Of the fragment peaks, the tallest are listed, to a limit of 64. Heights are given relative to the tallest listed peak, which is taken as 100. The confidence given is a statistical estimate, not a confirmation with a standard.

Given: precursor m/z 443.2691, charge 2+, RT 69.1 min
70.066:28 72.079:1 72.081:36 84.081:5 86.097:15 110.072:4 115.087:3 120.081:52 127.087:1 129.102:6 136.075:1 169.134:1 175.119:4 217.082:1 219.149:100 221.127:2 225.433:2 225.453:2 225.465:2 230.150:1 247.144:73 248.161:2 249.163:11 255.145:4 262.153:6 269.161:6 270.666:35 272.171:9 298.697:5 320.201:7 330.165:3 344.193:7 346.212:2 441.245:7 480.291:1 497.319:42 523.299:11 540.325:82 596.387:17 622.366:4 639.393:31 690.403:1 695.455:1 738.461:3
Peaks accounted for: 175.119 y1, 272.171 y2, 540.325 y4, 270.666 y4^2, 639.393 y5, 320.201 y5^2, 738.461 y6, 247.144 b2, 346.212 b3, 255.145 y2-17, 523.299 y4-17, 262.153 y4-17^2, 622.366 y5-17, 219.149 a2, 269.161 int. PK[Carbamyl], 70.066 Imm-P, 72.081 Imm-V, 120.081 Imm-F
What it could be:
  FVVPK[Carbamyl]PR - 0.90
Modified residues: carbamylation on K5; Formula: C42H68N12O9; Theoretical neutral mass: 884.5232 Da; Bond coverage: 5 of 6; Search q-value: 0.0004; From protein: Solute carrier family 25 member 3 (SLC25A3, Q00325); Protein positions: 248-254; Neutral mass: 884.524 Da; Order taken from the database: P4-K5

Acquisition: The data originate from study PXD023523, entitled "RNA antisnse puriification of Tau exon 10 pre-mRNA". Material from Homo sapiens was analysed. Sample conditions: strain: SH-SY5Y; material: cells; genotype: stably expressing Tau minigene; treatment: Tau minigene pre-mRNA probe pull-down; extract: RNA antisense purification after UV crosslinking. The digest was prepared with trypsin. Instrument: Q Exactive HF; fragmentation: HCD.